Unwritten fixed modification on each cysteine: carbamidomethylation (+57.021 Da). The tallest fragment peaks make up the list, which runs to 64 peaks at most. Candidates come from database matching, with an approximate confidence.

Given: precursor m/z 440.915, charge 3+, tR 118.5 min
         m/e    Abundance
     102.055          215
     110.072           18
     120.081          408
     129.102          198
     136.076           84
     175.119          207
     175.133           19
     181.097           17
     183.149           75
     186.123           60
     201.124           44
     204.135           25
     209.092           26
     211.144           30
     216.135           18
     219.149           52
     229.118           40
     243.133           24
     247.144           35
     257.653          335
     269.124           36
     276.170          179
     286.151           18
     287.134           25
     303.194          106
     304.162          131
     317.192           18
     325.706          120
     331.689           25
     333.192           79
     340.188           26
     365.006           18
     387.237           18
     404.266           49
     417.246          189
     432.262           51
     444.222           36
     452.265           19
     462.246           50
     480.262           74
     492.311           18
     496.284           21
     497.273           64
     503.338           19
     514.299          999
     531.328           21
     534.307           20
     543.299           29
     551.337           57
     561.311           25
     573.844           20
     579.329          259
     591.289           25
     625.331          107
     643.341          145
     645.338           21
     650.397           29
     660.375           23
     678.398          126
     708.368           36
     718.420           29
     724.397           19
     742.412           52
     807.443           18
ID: FGKFVVEPLER 99%
PTMs: none
Bonds covered: 8 of 10
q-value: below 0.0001
Protein's organism: Staphylococcus aureus
Identified fragments: 102.06 is E immonium | 120.08 is F immonium | 175.12 is y1 | 183.15 is int(PL-CO) | 186.12 is int(GK) | 201.12 is int(VE-CO) | 211.14 is int(PL) | 219.15 is int(FV-CO) | 229.12 is int(VE) | 243.13 is int(LE) | 247.14 is int(FV) | 257.65 is y4^2 | 276.17 is int(KF) | 286.15 is y2-H2O | 287.13 is y2-NH3 | 304.16 is y2 | 333.19 is b3 | 340.19 is int(EPL) | 417.25 is y3 | 432.26 is int(GKFV) | 452.27 is a4 | 462.25 is b4-H2O | 480.26 is b4 | 496.28 is y4-H2O | 497.27 is y4-NH3 | 514.30 is y4 | 551.34 is a5 | 579.33 is b5 | 625.33 is y5-H2O | 643.34 is y5 | 678.40 is b6 | 724.40 is y6-H2O | 742.41 is y6 | 807.44 is b7

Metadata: The sample comes from Staphylococcus aureus. Sample conditions: material: cytoplasmic proteins; method: label-free nanoLC-MS/MS. The sample was digested using trypsin.